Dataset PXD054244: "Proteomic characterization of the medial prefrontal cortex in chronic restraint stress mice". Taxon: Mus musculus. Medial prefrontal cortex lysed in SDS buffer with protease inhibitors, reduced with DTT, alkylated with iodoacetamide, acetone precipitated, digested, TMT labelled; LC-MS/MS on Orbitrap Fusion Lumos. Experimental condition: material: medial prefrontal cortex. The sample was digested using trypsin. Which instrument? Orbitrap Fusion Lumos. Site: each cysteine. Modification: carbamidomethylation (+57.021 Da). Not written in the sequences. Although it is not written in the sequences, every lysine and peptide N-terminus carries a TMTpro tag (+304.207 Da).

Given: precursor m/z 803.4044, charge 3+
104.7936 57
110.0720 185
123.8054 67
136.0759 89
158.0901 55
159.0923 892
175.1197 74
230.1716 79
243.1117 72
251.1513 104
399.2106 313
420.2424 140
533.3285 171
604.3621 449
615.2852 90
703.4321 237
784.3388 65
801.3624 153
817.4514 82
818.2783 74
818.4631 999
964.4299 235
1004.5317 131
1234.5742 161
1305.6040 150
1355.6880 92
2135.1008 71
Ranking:
* DIAVDWVAGNVYWTDHSR | 99%
Modified residues: only the fixed ones; Elemental formula: C103[13C]7H159N27[15N]2O32; Calculated monoisotopic mass: 2407.1881 Da; Precursor error: +1.3 ppm; Bonds covered: 13 of 17; From protein: Low-density lipoprotein receptor-related protein 1B (Lrp1b, Q9JI18); Observed mass: 2407.191 Da; Residues whose order the peaks leave open: G9-V11, T14-D15, H16-S17
Ions assigned:
- 110.0720: immonium H
- 136.0759: immonium Y
- 158.0901: y1-NH3
- 159.0923: immonium W
- 175.1197: y1
- 243.1117: internal-AGN
- 399.2106: y3
- 420.2424: b1
- 533.3285: b2
- 604.3621: b3
- 615.2852: y5
- 703.4321: b4
- 784.3388: y6-NH3
- 801.3624: y6
- 818.4631: b5
- 964.4299: y7
- 1004.5317: b6
- 1234.5742: y10
- 1305.6040: y11